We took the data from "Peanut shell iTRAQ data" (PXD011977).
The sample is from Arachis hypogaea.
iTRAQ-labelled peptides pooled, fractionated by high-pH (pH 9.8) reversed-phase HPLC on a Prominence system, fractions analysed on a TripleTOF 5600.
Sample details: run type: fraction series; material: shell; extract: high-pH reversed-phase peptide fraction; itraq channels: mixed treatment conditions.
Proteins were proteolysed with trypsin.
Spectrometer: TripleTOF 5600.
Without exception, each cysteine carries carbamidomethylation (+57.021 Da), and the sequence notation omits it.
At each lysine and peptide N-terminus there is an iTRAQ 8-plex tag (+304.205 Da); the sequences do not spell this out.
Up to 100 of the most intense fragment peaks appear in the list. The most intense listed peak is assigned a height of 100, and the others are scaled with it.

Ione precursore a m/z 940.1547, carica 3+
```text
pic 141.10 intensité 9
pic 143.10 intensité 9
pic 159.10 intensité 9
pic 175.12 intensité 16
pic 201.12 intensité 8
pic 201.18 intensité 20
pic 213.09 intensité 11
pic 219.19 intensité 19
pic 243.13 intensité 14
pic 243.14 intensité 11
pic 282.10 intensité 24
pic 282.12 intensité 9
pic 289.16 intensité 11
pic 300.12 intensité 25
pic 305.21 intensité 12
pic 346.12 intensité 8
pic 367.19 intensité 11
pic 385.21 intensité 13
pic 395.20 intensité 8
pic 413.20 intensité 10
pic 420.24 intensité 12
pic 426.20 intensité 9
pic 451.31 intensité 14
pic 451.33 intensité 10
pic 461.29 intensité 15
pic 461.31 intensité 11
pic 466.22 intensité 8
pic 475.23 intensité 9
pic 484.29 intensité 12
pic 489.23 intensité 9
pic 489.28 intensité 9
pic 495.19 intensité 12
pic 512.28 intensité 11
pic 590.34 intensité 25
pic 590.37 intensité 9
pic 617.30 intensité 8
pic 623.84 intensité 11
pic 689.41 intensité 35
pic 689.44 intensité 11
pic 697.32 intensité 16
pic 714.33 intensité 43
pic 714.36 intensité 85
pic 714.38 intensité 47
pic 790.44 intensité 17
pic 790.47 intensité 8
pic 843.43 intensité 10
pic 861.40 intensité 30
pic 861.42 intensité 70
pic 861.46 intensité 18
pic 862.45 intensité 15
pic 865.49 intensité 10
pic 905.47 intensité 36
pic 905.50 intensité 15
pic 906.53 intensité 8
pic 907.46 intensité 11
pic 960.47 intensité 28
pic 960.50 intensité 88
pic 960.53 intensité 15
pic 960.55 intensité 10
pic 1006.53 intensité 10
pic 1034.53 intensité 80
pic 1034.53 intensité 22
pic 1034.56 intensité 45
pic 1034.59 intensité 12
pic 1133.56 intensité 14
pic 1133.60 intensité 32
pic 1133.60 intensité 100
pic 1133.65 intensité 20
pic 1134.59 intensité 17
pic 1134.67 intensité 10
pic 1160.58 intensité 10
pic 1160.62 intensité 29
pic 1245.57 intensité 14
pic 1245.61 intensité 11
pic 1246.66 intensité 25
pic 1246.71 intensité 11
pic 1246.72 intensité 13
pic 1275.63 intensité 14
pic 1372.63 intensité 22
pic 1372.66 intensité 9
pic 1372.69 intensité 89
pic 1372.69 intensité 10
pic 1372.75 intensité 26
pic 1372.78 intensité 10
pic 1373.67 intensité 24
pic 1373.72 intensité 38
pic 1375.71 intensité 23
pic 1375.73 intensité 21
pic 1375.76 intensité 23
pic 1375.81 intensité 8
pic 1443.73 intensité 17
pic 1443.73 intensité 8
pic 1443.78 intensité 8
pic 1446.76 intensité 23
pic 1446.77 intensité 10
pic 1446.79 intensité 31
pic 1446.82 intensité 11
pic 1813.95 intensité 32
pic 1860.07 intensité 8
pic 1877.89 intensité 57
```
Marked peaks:
175.12  y_1 +R
289.16  y_2 +N
617.30  y_5 +QAE
714.36  y_6 +P
861.42  y_7 +F
960.50  y_8 +V
1160.62  y_10 +SI
1275.63  y_11 +N(deam)
1372.69  y_12 +P
1443.73  y_13 +A
843.43  y_15^2 +IE
461.31  b_2 +GV
590.34  b_3 +E
689.41  b_4 +V
790.47  b_5 +T
905.50  b_6 +D
1034.53  b_7 +E
1133.60  b_8 +V
1246.71  b_9 +I
1375.73  b_10 +E
1446.77  b_11 +A
697.32  y_6-NH3
426.20  int. PQAE
305.21  whole tag
Best candidate: GVEVTDEVIEAPN(deam)SIVFPQAENR
Confidence: 99%
Mods: deamidation on N13; Calculated mass: 2817.4339 Da; Precursor error: +3.0 ppm; Explained intensity: 35%; Bonds covered: 18 of 22; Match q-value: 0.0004; From protein: ornithine carbamoyltransferase (Ahy_B06g086135, A0A444YWV9)